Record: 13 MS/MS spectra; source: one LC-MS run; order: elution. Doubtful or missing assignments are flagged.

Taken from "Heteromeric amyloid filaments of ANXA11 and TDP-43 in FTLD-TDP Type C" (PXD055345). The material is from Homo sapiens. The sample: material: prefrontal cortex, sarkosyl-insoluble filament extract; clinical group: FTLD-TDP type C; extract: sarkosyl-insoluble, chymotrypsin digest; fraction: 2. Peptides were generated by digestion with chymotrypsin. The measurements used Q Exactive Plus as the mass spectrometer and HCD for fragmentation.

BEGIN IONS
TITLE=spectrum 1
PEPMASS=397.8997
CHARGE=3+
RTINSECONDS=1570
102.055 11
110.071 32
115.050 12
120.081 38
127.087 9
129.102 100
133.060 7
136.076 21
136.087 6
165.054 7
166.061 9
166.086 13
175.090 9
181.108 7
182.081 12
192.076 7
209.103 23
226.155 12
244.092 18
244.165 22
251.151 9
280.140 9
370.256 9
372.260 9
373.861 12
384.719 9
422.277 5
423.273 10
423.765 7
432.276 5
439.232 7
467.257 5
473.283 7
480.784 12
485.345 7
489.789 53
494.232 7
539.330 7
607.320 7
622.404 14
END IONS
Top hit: GGVDQIHIKPK, 0.99
Calculated monoisotopic mass: 1190.6772 Da
Species: Homo sapiens
Fragment ions:
ion	m/z
H immonium	110.071
b2	115.050
y1-H2O	129.102
y2-H2O	226.155
y2	244.165
y3	372.260
y7-NH3++	423.765
y7++	432.276
y8-H2O++	480.784
y4	485.345
y8++	489.789
internal DQIH	494.232
y9++	539.330
y5	622.404

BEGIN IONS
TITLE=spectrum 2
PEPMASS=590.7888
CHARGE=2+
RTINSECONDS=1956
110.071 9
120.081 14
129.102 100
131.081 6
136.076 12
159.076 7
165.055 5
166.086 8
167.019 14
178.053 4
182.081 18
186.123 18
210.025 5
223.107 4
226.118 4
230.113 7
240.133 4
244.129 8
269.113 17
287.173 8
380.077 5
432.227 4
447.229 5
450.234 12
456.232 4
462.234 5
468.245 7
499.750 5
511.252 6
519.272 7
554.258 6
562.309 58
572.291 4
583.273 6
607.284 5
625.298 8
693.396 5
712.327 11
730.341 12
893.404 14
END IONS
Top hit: TGKYFDKASY via the M+1 peak, 0.99
Calculated monoisotopic mass: 1178.5608 Da
Species: Homo sapiens
Fragment ions:
ion	m/z
F immonium	120.081
a2	131.081
Y immonium	136.076
b2	159.076
y1	182.081
y2	269.113
b3	287.173
b4-H2O	432.227
b8-H2O++	447.229
b4	450.234
b8++	456.232
internal FDKA	462.234
y4	468.245
b9++	499.750
y8++	511.252
internal KYFD	554.258
y5	583.273
b6	712.327
y6	730.341
y7	893.404

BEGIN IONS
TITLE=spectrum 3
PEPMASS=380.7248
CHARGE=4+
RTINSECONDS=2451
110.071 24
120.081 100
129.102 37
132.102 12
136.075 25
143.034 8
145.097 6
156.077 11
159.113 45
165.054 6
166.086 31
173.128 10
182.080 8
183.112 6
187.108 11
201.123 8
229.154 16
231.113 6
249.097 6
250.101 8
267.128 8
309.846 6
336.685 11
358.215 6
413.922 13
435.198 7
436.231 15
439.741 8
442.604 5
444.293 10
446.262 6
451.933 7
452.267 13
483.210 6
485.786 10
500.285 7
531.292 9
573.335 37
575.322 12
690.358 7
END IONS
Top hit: LKRKDIESIRNF via the M+1 peak, 0.80
Fragment ions:
ion	m/z
F immonium	120.081
y1	166.086
b10+++	413.922
y3	436.231
y7++	439.741
b11+++	451.933
b11+++ isotope	452.267
b8++	485.786

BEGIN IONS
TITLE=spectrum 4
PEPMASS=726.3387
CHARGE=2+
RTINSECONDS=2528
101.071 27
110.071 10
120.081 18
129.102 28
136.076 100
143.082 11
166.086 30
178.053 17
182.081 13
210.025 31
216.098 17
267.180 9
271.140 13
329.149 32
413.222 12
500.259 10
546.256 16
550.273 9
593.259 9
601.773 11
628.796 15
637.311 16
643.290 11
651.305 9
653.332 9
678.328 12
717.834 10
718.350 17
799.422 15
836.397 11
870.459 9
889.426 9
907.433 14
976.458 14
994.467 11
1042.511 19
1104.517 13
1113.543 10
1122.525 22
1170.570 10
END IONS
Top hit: AAQAAHQGTASQYF via the M+1 peak, 0.99
Calculated monoisotopic mass: 1449.6637 Da
Species: Homo sapiens
Fragment ions:
ion	m/z
Q immonium	101.071
H immonium	110.071
F immonium	120.081
Y immonium	136.076
b2	143.082
y1	166.086
internal SQ	216.098
b3	271.140
y2	329.149
y10-H2O++	546.256
b6	550.273
b13++	643.290
b7	678.328
b9	836.397
b10-H2O	889.426
b10	907.433
b11-H2O	976.458
b11	994.467
b12-H2O	1104.517
b12	1122.525

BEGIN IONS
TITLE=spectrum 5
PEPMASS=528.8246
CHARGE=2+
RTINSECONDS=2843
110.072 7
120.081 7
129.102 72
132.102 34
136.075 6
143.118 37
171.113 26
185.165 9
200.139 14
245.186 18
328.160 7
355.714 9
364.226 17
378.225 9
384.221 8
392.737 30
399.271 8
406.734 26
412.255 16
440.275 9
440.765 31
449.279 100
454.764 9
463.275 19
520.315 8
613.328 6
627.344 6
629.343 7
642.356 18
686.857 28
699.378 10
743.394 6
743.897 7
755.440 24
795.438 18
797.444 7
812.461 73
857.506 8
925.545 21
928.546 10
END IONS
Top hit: KAAKNEIGIL, 0.99
Calculated monoisotopic mass: 1055.6339 Da
Species: Homo sapiens
Fragment ions:
ion	m/z
y1	132.102
internal IG-CO	143.118
internal IG	171.113
b2	200.139
y2	245.186
b7++	378.225
b4	399.271
b8++	406.734
b9-NH3++	454.764
b9++	463.275
precursor-NH3++	520.315
b6	642.356
b7	755.440
b8-NH3	795.438
b8	812.461
y8	857.506
b9	925.545
y9	928.546

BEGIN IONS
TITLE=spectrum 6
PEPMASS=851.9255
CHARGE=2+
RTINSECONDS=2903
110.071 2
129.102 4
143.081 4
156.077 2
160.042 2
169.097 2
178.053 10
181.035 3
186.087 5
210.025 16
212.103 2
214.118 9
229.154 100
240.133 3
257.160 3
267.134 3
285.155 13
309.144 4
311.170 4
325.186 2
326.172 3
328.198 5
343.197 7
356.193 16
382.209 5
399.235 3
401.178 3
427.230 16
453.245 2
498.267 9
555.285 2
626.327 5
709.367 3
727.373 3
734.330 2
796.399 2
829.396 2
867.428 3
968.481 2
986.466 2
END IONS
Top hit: AAAAAAAQTSATSTNANPL via the M+1 peak, 0.99
Calculated monoisotopic mass: 1700.8329 Da
Species: Homo sapiens
Fragment ions:
ion	m/z
b2	143.081
internal NA	186.087
internal NP	212.103
b3	214.118
y2	229.154
a4	257.160
b4	285.155
y3-H2O	325.186
y3-NH3	326.172
a5	328.198
y3	343.197
b5	356.193
a6	399.235
internal TNAN	401.178
b6	427.230
b7	498.267
b8	626.327
b9-H2O	709.367
b9	727.373
b10-H2O	796.399
b11-H2O	867.428
b12-H2O	968.481

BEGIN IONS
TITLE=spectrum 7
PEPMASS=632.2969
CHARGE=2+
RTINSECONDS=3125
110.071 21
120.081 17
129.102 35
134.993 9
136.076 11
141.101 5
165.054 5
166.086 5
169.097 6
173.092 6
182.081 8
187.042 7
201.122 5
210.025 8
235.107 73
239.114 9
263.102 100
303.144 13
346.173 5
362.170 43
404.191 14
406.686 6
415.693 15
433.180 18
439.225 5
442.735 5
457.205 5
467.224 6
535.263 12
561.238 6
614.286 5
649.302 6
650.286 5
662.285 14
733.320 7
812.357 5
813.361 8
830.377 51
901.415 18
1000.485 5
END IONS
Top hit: DFVAPATGAHNY via the M+1 peak, 0.99
Calculated monoisotopic mass: 1261.5728 Da
Species: Homo sapiens
Fragment ions:
ion	m/z
H immonium	110.071
F immonium	120.081
Y immonium	136.076
internal AP-CO	141.101
internal AP	169.097
internal AT	173.092
y1	182.081
a2	235.107
b2	263.102
b3	362.170
y8-H2O++	406.686
y8++	415.693
y3	433.180
internal PATGAH	535.263
y5	561.238
y6	662.285
y7	733.320
y8-H2O	812.357
y8-NH3	813.361
y8	830.377
y9	901.415
y10	1000.485

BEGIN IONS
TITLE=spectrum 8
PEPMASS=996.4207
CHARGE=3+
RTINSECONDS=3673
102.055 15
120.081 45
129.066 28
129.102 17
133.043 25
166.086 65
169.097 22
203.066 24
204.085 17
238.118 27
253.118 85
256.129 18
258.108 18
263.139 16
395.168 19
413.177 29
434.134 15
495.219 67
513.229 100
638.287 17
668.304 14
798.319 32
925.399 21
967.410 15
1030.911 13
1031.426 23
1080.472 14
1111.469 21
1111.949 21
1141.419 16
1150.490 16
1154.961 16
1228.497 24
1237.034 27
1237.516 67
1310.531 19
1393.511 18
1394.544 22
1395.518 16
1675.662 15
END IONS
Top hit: GAEPSAPGGGGSPGAC(+57.02)PALGTKSC(+57.02)SSSC(+57.02)ADSF via the M+3 peak, 0.90
Calculated monoisotopic mass: 2983.2382 Da
Species: Homo sapiens
Fragment ions:
ion	m/z
E immonium	102.055
F immonium	120.081
b2	129.066
C(cam) immonium	133.043
y1	166.086
internal AP	169.097
internal DS	203.066
internal PSA-H2O	238.118
y2	253.118
internal PSA	256.129
b3	258.108
internal PGGGGS	413.177
internal SC(+57.02)AD	434.134
b6-H2O	495.219
b6	513.229
b12	925.399
b16	1310.531

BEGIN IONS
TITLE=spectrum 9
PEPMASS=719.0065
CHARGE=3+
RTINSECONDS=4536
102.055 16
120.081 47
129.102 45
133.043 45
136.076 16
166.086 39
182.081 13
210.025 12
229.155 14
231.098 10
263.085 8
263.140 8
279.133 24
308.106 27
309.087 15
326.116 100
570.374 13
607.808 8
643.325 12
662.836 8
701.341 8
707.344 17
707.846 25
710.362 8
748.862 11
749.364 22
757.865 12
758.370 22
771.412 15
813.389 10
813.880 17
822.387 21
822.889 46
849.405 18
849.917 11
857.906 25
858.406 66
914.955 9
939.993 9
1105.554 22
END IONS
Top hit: RAKLTPGC(+57.02)EAEAETEAIC(+57.02)F via the M+2 peak, 0.90
Calculated monoisotopic mass: 2151.9929 Da
Species: Homo sapiens
Fragment ions:
ion	m/z
E immonium	102.055
F immonium	120.081
C(cam) immonium	133.043
y1	166.086
internal ET	231.098
y2-H2O	308.106
y2	326.116
b5	570.374
b13++	707.344
b13++ isotope	707.846
b14-H2O++	748.862
b14-H2O++ isotope	749.364
b14++	757.865
b14++ isotope	758.370
b15-H2O++	813.389
b15-NH3++	813.880
b15++	822.387
b15++ isotope	822.889
b16++	857.906
b16++ isotope	858.406

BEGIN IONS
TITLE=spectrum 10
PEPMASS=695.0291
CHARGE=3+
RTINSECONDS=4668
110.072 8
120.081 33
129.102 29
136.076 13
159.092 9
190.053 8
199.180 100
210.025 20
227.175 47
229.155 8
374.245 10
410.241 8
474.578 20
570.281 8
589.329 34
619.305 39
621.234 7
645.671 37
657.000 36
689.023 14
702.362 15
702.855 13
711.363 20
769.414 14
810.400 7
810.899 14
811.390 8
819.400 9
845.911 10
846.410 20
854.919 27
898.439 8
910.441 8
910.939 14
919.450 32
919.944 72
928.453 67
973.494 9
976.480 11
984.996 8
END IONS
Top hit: IIFATDEDARRAISRSGGF via the M+1 peak, 0.90
Calculated monoisotopic mass: 2081.0654 Da
Species: Homo sapiens
Fragment ions:
ion	m/z
F immonium	120.081
a2	199.180
b2	227.175
b3	374.245
y16+++	570.281
y11++	589.329
y17+++	619.305
y18+++	657.000
precursor-NH3+++	689.023
y13-H2O++	702.362
y13-NH3++	702.855
y13++	711.363
y15-H2O++	810.400
y15-H2O++ isotope	810.899
y15++	819.400
y16-H2O++	845.911
y16-NH3++	846.410
y16++	854.919
y17-H2O++	919.450
y17-NH3++	919.944
y17++	928.453
y18++	984.996

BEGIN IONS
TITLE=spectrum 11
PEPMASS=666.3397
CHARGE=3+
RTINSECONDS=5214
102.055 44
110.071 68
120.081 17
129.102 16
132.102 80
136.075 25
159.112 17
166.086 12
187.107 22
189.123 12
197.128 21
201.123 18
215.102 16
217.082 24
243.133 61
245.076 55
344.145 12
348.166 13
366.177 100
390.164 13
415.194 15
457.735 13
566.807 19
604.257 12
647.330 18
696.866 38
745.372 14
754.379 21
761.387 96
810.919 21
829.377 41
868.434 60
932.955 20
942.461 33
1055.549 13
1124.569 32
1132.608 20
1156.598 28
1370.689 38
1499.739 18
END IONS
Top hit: VEHPEVARLTPYEVDEL via the M+1 peak, 0.90
Calculated monoisotopic mass: 1994.9949 Da
Species: Homo sapiens
Fragment ions:
ion	m/z
E immonium	102.055
H immonium	110.071
y1	132.102
Y immonium	136.075
internal VD-CO	187.107
a2	201.123
internal VD	215.102
internal DE-CO	217.082
y2-H2O	243.133
internal DE	245.076
internal EVD	344.145
b3-H2O	348.166
b3	366.177
internal PYE	390.164
b10++	566.807
internal PYEVD	604.257
b12++	696.866
b13++	761.387
b14++	810.919
b15++	868.434
b16++	932.955
b10	1132.608

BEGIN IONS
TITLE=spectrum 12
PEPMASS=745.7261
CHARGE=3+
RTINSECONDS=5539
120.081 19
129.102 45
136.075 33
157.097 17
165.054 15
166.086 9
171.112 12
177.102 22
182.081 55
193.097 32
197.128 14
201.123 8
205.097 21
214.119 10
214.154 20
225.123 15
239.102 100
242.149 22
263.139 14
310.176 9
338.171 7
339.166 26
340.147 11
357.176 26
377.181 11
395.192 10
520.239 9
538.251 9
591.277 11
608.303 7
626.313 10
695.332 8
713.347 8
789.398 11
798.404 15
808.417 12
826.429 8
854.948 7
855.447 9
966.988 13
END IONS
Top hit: QLDPTASISAKVNNSSLIGVGY via the M+1 peak, 0.85
Calculated monoisotopic mass: 2233.1590 Da
Species: Homo sapiens
Fragment ions:
ion	m/z
internal GV-CO	129.102
Y immonium	136.075
internal GV	157.097
internal IG	171.112
y1	182.081
internal SI	201.123
internal VN	214.119
a2	214.154
b2-NH3	225.123
y2	239.102
b2	242.149
y3	338.171
b3-H2O	339.166
b3-NH3	340.147
b3	357.176
y4-H2O	377.181
y4	395.192
b5-NH3	538.251
b6-H2O	608.303
b6	626.313
b7-H2O	695.332
b7	713.347
b16-H2O++	798.404
b8-H2O	808.417
b8	826.429
b17-H2O++	854.948
b17-H2O++ isotope	855.447

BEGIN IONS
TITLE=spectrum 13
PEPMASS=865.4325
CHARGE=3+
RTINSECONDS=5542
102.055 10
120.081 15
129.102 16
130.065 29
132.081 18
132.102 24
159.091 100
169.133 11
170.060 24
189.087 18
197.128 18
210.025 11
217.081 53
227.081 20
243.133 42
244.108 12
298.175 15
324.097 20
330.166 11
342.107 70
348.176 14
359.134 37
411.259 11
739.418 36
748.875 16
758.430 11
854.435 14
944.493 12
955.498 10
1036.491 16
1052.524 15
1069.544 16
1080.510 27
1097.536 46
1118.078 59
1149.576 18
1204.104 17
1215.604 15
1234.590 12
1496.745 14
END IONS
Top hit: WGDPVESRGLPGPEDDKPTVISEL via the M+1 peak, 0.90
Calculated monoisotopic mass: 2592.2708 Da
Species: Homo sapiens
Fragment ions:
ion	m/z
E immonium	102.055
y1	132.102
W immonium	159.091
internal PV-CO	169.133
internal ES-CO	189.087
internal PV	197.128
internal ES	217.081
y2-H2O	243.133
b2	244.108
internal PTV	298.175
y3-H2O	330.166
y3	348.176
b3	359.134
internal PTVI	411.259
y14++	748.875
y7	758.430
y18++	955.498
y20++	1069.544
b10-NH3	1080.510
b10	1097.536
y21++	1118.078
y23++	1204.104
b12-NH3	1234.590
y14	1496.745